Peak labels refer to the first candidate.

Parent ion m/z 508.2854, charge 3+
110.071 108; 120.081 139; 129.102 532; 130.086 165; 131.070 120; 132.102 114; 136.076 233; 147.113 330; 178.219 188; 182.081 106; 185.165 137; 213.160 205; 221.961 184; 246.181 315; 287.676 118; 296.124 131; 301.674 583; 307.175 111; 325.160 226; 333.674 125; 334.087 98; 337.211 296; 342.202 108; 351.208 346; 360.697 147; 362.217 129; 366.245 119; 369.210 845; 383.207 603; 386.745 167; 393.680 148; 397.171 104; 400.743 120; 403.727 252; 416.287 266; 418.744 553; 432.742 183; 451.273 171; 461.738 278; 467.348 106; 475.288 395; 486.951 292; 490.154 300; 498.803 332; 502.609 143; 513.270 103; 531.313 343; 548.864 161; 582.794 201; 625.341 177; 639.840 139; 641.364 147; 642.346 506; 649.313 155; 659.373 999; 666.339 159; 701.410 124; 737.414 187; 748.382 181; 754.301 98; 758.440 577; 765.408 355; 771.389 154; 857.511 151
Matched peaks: 147.113 y(1) +K | 246.181 y(2) +V | 416.287 y(4) +GI | 531.313 y(5) +D | 659.373 y(6) +Q | 758.440 y(7) +V | 857.511 y(8) +V | 666.339 b(5) | 333.674 b(5) 2+ | 765.408 b(6) +V | 383.207 b(6) 2+ | 432.742 b(7) 2+ +V | 582.794 b(10) 2+ +QDG | 129.102 y(1)-H2O | 130.086 y(1)-NH3 | 641.364 y(6)-H2O | 642.346 y(6)-NH3 | 649.313 b(5)-NH3 | 325.160 b(5)-NH3 2+ | 701.410 b(6)-CH4SO | 748.382 b(6)-NH3 | 737.414 a(6) | 486.951 p-CH4SO 3+ | 502.609 p-NH3 3+ | 185.165 int. IV-CO | 213.160 int. IV | 120.081 imm. F
Proposed peptide: KRFSM(+15.99)VVQDGIVK (very strong, 99%)
Modifications: oxidation on M5; Molecular formula: C67H115N19O19S; Monoisotopic mass: 1521.8337 Da; Error: +0.4 ppm; Bond coverage: 8 of 12; Precursor neutral mass: 1521.834 Da; Order taken from the database: K1-M5

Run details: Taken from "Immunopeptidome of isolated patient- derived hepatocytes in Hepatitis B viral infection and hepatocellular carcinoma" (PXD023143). Species: Homo sapiens. HLA-I immunoprecipitation from isolated hepatocytes; peptides eluted with 0.15% TFA, 10 kDa filtered, C18/HLB desalted; nanoLC (50 cm C18, 2 h gradient) on Orbitrap Fusion Lumos, positive mode, DDA with HCD fragmentation. Sample conditions: extract: HLA-I bound peptides (immunoprecipitation). The experiment did not involve protease digestion of the sample. Run on Orbitrap Fusion Lumos, fragmented with HCD.